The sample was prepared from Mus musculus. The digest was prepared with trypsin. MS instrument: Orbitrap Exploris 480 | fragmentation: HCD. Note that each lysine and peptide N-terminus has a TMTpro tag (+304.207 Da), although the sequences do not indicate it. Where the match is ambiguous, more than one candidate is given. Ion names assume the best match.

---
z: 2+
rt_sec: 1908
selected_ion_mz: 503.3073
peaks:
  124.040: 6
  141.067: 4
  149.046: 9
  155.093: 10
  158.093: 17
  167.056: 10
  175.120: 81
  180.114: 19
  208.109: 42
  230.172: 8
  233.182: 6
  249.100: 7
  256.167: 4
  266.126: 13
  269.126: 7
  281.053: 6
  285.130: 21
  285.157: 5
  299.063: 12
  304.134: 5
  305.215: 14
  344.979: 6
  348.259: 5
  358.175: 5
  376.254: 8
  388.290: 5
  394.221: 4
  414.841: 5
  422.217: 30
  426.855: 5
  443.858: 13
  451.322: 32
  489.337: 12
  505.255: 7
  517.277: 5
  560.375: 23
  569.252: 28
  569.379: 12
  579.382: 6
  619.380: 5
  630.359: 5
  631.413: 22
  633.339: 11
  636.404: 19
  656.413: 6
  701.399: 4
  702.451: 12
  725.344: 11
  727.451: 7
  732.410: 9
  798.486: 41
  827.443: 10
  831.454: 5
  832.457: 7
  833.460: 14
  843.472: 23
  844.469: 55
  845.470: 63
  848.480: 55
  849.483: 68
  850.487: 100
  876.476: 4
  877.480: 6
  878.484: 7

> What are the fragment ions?
175.12 (y1), 517.28 (y5), 630.36 (y6), 376.25 (b1), 489.34 (b2), 560.38 (b3), 631.41 (b4), 702.45 (b5), 158.09 (y1-NH3), 358.18 (y3-NH3), 348.26 (a1), 305.22 (intact tag)

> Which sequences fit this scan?
ALAAAER
Conf.: 0.98
Not ruled out: nothing close

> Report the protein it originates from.
Ubiquitin-like modifier-activating enzyme ATG7 (Atg7, Q9D906), residues 410 to 416.

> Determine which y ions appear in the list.
y1, y5 and y6.